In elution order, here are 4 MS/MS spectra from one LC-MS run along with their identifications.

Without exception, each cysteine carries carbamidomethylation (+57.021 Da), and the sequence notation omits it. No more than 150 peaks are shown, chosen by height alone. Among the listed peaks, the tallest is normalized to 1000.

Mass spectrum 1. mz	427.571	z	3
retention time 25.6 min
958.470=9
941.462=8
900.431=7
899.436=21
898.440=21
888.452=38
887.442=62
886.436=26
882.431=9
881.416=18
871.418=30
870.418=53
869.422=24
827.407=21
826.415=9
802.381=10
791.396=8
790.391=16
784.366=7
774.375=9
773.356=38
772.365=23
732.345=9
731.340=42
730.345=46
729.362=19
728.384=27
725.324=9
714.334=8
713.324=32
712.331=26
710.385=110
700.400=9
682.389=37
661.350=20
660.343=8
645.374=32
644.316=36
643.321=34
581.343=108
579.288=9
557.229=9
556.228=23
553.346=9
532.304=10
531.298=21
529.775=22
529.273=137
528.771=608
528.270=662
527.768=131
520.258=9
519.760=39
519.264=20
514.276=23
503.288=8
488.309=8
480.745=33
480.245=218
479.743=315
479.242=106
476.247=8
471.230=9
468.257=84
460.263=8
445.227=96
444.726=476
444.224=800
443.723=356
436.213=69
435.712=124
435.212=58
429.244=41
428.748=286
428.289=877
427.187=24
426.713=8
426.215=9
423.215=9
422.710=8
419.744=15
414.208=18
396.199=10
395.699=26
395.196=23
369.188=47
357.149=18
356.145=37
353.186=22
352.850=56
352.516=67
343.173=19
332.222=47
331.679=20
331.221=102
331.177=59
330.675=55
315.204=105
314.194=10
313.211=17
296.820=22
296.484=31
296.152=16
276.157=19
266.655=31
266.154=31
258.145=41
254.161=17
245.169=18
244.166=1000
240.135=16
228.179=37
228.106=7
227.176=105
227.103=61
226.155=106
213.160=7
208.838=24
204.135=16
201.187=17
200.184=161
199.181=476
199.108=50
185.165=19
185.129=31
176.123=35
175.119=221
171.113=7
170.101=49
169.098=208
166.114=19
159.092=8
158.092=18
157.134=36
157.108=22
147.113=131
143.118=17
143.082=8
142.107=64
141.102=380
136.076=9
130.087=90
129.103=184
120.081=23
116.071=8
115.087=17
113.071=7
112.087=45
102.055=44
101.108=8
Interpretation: LLPAPEEAERR
P(correct): 0.99
Elemental formula: C55H93N17O18
Calculated mass: 1279.6884 Da
Bond coverage: 9 of 10
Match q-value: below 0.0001
Precursor neutral mass: 1279.691 Da
Fragment matches:
- y1 +R, 175.119
- y2 +R, 331.221
- y2^2, 166.114
- y3 +E, 460.263
- y4 +A, 531.298
- y4^2, 266.154
- y5 +E, 660.343
- y5^2, 330.675
- y6^2 +E, 395.196
- y7 +P, 886.436
- y7^2, 443.723
- y8^2 +A, 479.242
- y9^2 +P, 527.768
- b2 +LL, 227.176
- y1-H2O, 157.108
- y1-NH3, 158.092
- y2-H2O, 313.211
- y2-NH3, 314.194
- y4-NH3, 514.276
- y5-NH3, 643.321
- y6-NH3, 772.365
- y7-NH3^2, 435.212
- a2, 199.181
- internal PEE, 356.145
- internal PEEAE, 556.228
- internal PEEAER, 712.331
- Imm-E, 102.055
- Imm-R-NH3, 112.087
- y1 iso1, 176.123
- a2 iso1, 200.184
- a2 iso2, 201.187
- b2 iso1, 228.179
- y2 iso1, 332.222
- internal PEE iso1, 357.149
- y4 iso1, 532.304
- internal PEEAE iso1, 557.229

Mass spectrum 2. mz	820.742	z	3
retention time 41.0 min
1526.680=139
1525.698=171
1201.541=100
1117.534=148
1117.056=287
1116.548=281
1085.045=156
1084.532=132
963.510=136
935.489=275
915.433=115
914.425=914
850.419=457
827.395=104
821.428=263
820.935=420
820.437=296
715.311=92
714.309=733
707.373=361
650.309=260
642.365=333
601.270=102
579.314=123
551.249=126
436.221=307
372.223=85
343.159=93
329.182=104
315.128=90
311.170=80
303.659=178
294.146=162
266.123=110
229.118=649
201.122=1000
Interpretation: VEGGLTIHQPSGEQLSIYDAAM[Oxidation]K
P(correct): 0.90
Elemental formula: C106H170N28O37S
Calculated mass: 2459.2002 Da
Bond coverage: 9 of 22
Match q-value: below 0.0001
Precursor neutral mass: 2459.204 Da
Fragment matches:
- y2 +M[Oxidation]K, 294.146
- y4 +AA, 436.221
- y5 +D, 551.249
- y6 +Y, 714.309
- y7 +I, 827.395
- y8 +S, 914.425
- y14, 1525.698
- y21^2, 1116.548
- b2 +VE, 229.118
- b4 +GG, 343.159
- b9, 935.489
- y4-CH4SO, 372.223
- y6-CH4SO, 650.309
- y9-CH4SO, 963.510
- a2, 201.122
- internal HQ, 266.123
- internal QLS-H2O, 311.170
- internal GEQ, 315.128
- internal QLS, 329.182
- y6 iso1, 715.311
- y8 iso1, 915.433
- y21^2 iso1, 1117.056

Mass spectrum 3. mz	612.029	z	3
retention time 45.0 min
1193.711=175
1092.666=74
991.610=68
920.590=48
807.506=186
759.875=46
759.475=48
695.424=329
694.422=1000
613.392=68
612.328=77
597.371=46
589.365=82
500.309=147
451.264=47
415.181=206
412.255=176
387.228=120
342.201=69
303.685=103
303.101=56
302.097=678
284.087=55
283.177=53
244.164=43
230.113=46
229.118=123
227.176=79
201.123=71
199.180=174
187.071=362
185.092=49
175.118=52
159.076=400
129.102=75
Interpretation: DADIIITTALIPGKPAPK
P(correct): 0.99
Elemental formula: C84H144N20O25
Calculated mass: 1833.0612 Da
Bond coverage: 11 of 17
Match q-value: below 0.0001
Precursor neutral mass: 1833.065 Da
Fragment matches:
- y2 +PK, 244.164
- y4 +PA, 412.255
- y6 +GK, 597.371
- y7 +P, 694.422
- y8 +I, 807.506
- y9 +L, 920.590
- y11 +TA, 1092.666
- y12 +T, 1193.711
- b2 +DA, 187.071
- b3 +D, 302.097
- b4 +I, 415.181
- y1-H2O, 129.102
- b3-H2O, 284.087
- a2, 159.076
- internal II-CO, 199.180
- internal DI-CO, 201.123
- internal II, 227.176
- internal DI, 229.118
- internal PGK, 283.177
- internal DII, 342.201
- internal PGKPA, 451.264
- b3 iso1, 303.101
- y7 iso1, 695.424

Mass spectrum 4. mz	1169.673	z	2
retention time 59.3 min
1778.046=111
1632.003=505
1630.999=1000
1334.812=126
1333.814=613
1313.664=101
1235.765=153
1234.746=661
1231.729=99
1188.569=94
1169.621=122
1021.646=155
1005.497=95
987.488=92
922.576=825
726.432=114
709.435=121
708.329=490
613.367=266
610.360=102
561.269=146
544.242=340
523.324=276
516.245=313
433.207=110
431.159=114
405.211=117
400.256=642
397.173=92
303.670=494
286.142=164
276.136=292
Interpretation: DGLFQFPTVVGGVVPVINVPGVK
P(correct): 0.90
Elemental formula: C111H176N26O29
Calculated mass: 2337.3097 Da
Bond coverage: 10 of 22
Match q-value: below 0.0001
Precursor neutral mass: 2337.331 Da
Fragment matches:
- y4, 400.256
- y6 +NV, 613.367
- y9 +PVI, 922.576
- y10 +V, 1021.646
- y13 +GGV, 1234.746
- y14 +V, 1333.814
- y17 +PTV, 1630.999
- y18 +F, 1778.046
- b3 +DGL, 286.142
- b4 +F, 433.207
- b5 +Q, 561.269
- b6 +F, 708.329
- b9 +PTV, 1005.497
- y7-NH3, 709.435
- b5-NH3, 544.242
- b9-H2O, 987.488
- a4, 405.211
- internal FQ, 276.136
- internal PVINV, 523.324
- y14 iso1, 1334.812
- y17 iso1, 1632.003

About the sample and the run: organism=Burkholderia sp. H5.7(2011). Conditions of this sample: strain: SRS-46; genome: SAMN08567954; material: cells; treatment: untreated (no uranium); dose: 0 µM uranium; time: 1 day; medium: 4 M medium with 0.04% yeast extract. The peptides come from proteins digested with trypsin. Recorded on Q Exactive.